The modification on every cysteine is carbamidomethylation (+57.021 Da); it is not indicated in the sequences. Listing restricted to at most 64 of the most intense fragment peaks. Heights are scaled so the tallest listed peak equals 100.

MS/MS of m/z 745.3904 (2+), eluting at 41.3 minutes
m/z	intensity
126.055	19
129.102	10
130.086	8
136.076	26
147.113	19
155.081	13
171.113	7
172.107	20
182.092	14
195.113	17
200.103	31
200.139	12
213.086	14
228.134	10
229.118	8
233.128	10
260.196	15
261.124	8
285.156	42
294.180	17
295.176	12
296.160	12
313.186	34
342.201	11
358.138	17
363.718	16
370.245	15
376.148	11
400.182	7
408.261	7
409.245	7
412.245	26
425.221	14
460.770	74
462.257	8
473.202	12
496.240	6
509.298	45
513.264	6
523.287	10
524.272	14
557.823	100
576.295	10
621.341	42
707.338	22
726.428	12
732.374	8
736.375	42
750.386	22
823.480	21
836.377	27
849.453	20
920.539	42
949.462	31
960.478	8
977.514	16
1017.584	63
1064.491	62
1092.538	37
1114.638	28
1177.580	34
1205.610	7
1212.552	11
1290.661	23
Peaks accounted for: y1 +K = 147.113, y2 +F = 294.180, y3 +M = 425.221, y5 +PV = 621.341, y6 +E = 750.386, y7 +V = 849.453, y8 +Q = 977.514, y9 +D = 1092.538, b2 +LG = 171.113, b3 +N = 285.156, b5 +LD = 513.264, y1-18 = 129.102, y1-17 = 130.086, y6-18 = 732.374, y8-17 = 960.478, b5-17 = 496.240, b9-17 = 949.462, internal GNLD = 400.182
Candidates, best first:
#1 LGNLDQVEPVMFK (prob. 0.99)
Elemental formula: C67H108N16O20S; Precursor mass error: +1.1 ppm; Matched intensity: 23%; Bond coverage: 10 of 12; Protein: Flavin-containing monooxygenase (NEZAVI_LOCUS5533, A0A9P0H417); Location: 1036-1048; Species: Nezara viridula
Probable second peptide in the scan: DPYPPPPPPPFLR, charge 2, m/z 745.40; its peaks: b2 = 213.086, b3 = 376.148, b4 = 473.202, y6 = 726.428, y7 = 823.480, y8 = 920.539, y9 = 1017.584, y10 = 1114.638

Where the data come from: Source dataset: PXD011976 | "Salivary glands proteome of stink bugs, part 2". Source organism: Nezara viridula. Salivary glands from four mature females dissected, crushed and sonicated in extraction buffer; reduced, alkylated, cleaned up with a 2D Clean-Up Kit, digested in solution with trypsin; LC-MS/MS on Q Exactive Plus, positive ion mode. Sample details: material: salivary glands; sex and stage: mature female; extract: soluble protein extract, trypsin digest. Digestion protease: trypsin. Spectra were acquired on Q Exactive Plus.